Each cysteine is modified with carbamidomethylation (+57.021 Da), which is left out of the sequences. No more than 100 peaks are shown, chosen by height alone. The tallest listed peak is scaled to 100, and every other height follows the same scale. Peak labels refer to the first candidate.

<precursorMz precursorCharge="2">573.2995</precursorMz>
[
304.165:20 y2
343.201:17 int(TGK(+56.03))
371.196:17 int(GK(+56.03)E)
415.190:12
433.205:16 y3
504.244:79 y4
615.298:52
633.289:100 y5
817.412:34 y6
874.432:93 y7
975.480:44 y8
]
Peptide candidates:
1) GLTGK(+56.03)EAEER - 0.90
PTMs: propionylation on K5; Error: +10.5 ppm; Share of listed intensity explained: 87%; Measured neutral mass: 1144.584 Da; Order taken from the database: G1-L2, E9-R10

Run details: Proteolysis was carried out with trypsin.